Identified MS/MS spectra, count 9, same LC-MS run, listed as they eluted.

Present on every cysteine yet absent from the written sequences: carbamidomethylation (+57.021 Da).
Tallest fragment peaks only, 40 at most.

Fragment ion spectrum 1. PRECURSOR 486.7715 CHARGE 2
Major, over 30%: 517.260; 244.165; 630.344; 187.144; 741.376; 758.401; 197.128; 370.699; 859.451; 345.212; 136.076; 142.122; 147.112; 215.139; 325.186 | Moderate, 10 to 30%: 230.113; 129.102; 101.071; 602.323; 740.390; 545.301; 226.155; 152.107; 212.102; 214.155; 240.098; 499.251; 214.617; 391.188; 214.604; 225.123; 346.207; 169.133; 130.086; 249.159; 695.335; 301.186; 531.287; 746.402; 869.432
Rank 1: LTQLGDTPK
Probability correct: 99%
Close rivals: -
Error: -0.3 ppm
Intensity explained: 74%
Peak labels: {"imm Q": 101.071, "y1-H2O": 129.102, "y1-NH3": 130.086, "y1": 147.112, "a2": 187.144, "b2-H2O": 197.128, "internal TQ-H2O": 212.102, "b2": 215.139, "y2-H2O": 226.155, "internal TQ": 230.113, "y2": 244.165, "b3-H2O": 325.186, "y3": 345.212, "y7-H2O++": 370.699, "y5-H2O": 499.251, "y5": 517.260, "y6": 630.344, "y7-H2O": 740.390, "y7-NH3": 741.376, "y7": 758.401, "y8": 859.451}

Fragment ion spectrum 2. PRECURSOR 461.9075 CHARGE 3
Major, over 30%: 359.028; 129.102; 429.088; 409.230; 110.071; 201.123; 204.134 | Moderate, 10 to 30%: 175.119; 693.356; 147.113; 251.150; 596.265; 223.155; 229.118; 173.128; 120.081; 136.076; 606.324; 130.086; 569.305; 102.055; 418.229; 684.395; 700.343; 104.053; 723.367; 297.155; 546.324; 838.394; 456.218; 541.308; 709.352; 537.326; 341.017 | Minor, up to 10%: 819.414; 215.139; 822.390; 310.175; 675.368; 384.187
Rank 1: HLESELEKVDGK
Probability correct: 99%
Close rivals: -
Error: -2.5 ppm
Intensity explained: 39%
Peak labels: {"imm E": 102.055, "imm H": 110.071, "y1-H2O": 129.102, "y1-NH3": 130.086, "y1": 147.113, "y2": 204.134, "a2": 223.155, "b2": 251.150, "y4": 418.229, "y5": 546.324, "b5": 596.265, "y6": 675.368, "b6": 709.352, "b7": 838.394}

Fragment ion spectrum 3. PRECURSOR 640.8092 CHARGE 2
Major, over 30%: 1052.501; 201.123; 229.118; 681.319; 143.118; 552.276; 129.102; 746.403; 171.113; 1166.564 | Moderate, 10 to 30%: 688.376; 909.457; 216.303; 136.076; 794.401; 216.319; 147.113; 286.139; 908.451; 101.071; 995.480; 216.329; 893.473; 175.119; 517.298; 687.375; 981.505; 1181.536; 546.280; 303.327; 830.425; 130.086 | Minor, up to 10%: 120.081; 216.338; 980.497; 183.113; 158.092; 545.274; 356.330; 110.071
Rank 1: VEGSNLEETFR
Probability correct: 99%
Close rivals: -
Error: -0.5 ppm
Intensity explained: 45%
Peak labels: {"imm F": 120.081, "y1-NH3": 158.092, "y1": 175.119, "a2": 201.123, "b2": 229.118, "b3": 286.139, "y4": 552.276, "y5": 681.319, "y6": 794.401, "y7": 908.451, "y8": 995.480, "y9": 1052.501, "y10": 1181.536}

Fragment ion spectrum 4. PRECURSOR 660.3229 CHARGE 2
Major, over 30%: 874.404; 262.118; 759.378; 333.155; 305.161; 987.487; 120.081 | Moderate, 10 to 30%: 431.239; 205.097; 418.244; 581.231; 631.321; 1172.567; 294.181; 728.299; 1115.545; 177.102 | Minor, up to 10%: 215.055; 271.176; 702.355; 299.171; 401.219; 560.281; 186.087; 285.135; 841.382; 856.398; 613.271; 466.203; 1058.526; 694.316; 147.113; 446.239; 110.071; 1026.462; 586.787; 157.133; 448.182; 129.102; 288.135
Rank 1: FGGAIDGAAEHFK
Probability correct: 99%
Close rivals: -
Error: +0.5 ppm
Intensity explained: 87%
Peak labels: {"imm H": 110.071, "imm F": 120.081, "y1-H2O": 129.102, "y1": 147.113, "a2": 177.102, "internal GGA": 186.087, "b2": 205.097, "b3": 262.118, "internal HF": 285.135, "y2": 294.181, "internal GGAI": 299.171, "a4": 305.161, "b4": 333.155, "a5": 418.244, "y3": 431.239, "b5": 446.239, "y4": 560.281, "y12++": 586.787, "y5": 631.321, "y6": 702.355, "y7": 759.378, "y8-H2O": 856.398, "y8": 874.404, "y9": 987.487, "b11": 1026.462, "y10": 1058.526, "y11": 1115.545, "y12": 1172.567}

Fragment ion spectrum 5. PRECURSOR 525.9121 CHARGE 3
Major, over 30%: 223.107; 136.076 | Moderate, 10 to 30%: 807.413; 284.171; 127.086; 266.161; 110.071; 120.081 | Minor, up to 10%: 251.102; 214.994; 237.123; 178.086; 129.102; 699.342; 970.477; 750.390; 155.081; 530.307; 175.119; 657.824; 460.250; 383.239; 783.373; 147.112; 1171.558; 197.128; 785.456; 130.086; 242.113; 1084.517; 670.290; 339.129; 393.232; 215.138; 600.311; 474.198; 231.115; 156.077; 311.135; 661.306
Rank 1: SYGPSNYGGYFVHK
Probability correct: 99%
Close rivals: -
Error: -0.6 ppm
Intensity explained: 74%
Peak labels: {"imm H": 110.071, "imm F": 120.081, "internal GP-CO": 127.086, "y1-H2O": 129.102, "y1-NH3": 130.086, "imm Y": 136.076, "y1": 147.112, "internal GP": 155.081, "a2": 223.107, "internal GPS": 242.113, "b2": 251.102, "y2-H2O": 266.161, "y2": 284.171, "y3": 383.239, "b5-H2O": 474.198, "y4": 530.307, "y6": 750.390, "y7": 807.413, "y8": 970.477, "y9": 1084.517, "y10": 1171.558}

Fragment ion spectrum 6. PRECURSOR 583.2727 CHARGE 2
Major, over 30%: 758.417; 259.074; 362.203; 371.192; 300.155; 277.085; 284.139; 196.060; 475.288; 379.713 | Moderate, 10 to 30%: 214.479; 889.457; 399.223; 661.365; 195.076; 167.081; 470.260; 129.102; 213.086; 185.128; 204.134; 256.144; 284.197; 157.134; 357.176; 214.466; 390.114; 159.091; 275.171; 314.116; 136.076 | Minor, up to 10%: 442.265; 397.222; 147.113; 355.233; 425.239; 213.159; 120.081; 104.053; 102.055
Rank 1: EM[Oxidation]MPWISAGK
Probability correct: 99%
Close rivals: -
Error: +0.1 ppm
Intensity explained: 57%
Peak labels: {"a1": 102.055, "imm M": 104.053, "y1-H2O": 129.102, "y1": 147.113, "imm W": 159.091, "y2": 204.134, "b2-CH4SO": 213.086, "internal PW-CO": 256.144, "b2-H2O": 259.074, "y3": 275.171, "b2": 277.085, "internal PW": 284.139, "y4": 362.203, "y7++": 379.713, "b3-H2O": 390.114, "internal PWI": 397.222, "y5": 475.288, "y6": 661.365, "y7": 758.417, "y8": 889.457}

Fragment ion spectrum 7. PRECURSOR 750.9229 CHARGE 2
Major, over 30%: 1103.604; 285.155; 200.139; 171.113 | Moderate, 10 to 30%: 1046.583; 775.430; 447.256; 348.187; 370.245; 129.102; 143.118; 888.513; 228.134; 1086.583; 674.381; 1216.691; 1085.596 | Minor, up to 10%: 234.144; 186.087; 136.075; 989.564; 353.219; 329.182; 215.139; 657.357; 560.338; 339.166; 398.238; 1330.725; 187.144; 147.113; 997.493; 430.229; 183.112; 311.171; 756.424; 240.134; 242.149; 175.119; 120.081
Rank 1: VANIGGTITNIVNSK
Probability correct: 99%
Close rivals: -
Error: +0.3 ppm
Intensity explained: 91%
Peak labels: {"y1-H2O": 129.102, "a2": 143.118, "y1": 147.113, "b2": 171.113, "internal AN": 186.087, "internal TI-CO": 187.144, "internal NI-CO": 200.139, "internal TI": 215.139, "internal NI": 228.134, "y2": 234.144, "b3": 285.155, "internal ITN-H2O": 311.171, "internal ITN": 329.182, "y3": 348.187, "a4": 370.245, "b4": 398.238, "y4-NH3": 430.229, "y4": 447.256, "y5": 560.338, "y6-NH3": 657.357, "y6": 674.381, "y7": 775.430, "y8": 888.513, "y9": 989.564, "y10": 1046.583, "y11-H2O": 1085.596, "y11-NH3": 1086.583, "y11": 1103.604, "y12": 1216.691, "y13": 1330.725}

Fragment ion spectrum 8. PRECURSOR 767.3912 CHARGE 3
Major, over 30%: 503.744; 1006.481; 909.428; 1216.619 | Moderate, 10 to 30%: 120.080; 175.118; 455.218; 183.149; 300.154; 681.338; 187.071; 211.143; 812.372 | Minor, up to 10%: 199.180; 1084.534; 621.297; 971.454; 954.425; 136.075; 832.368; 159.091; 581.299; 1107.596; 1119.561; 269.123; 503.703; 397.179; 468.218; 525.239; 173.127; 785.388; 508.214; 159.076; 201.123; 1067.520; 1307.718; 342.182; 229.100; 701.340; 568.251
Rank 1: GELFGPGNAQLPLPPMLMFDR
Probability correct: 99%
Close rivals: -
Error: +1.1 ppm
Intensity explained: 85%
Peak labels: {"imm F": 120.080, "a2": 159.076, "y1": 175.118, "internal LP-CO": 183.149, "b2": 187.071, "internal LP": 211.143, "internal PM": 229.100, "internal PGN": 269.123, "b3": 300.154, "internal PML": 342.182, "y7++": 455.218, "internal PGNAQ": 468.218, "y8++": 503.744, "y4": 568.251, "internal PGNAQL": 581.299, "y5": 681.338, "y6": 812.372, "y7": 909.428, "b10-NH3": 954.425, "b10": 971.454, "y8": 1006.481, "b11-NH3": 1067.520, "b11": 1084.534, "y9": 1119.561, "y10": 1216.619}

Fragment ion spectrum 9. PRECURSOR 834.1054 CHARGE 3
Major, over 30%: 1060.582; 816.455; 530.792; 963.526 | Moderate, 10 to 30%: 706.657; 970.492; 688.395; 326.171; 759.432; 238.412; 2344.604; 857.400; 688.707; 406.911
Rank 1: ALAM[Oxidation]EPEVLLLDEPFGALDALTR
Probability correct: 90%
Close rivals: -
Error: +0.5 ppm
Intensity explained: 82%
Peak labels: {"internal PEV": 326.171, "y10++": 530.792, "y6": 688.395, "y7": 759.432, "y8": 816.455, "b8": 857.400, "y9": 963.526, "b9": 970.492, "y10": 1060.582}

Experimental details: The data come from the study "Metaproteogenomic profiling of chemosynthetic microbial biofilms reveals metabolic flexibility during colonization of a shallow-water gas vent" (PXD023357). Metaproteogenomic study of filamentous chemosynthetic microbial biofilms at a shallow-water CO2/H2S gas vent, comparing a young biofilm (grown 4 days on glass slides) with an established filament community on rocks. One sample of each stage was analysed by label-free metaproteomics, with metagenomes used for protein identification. Experimental condition: organism: microbial mat metagenome (Epsilon- and Gammaproteobacteria); material: filamentous microbial biofilm; setting: shallow-water marine gas vent, about 3 m depth; extract: total protein, Laemmli buffer and urea, in-gel trypsin digest; method: label-free nanoLC-MS/MS, C18, Q Exactive HF, data-dependent acquisition. Proteins were cut into peptides with trypsin.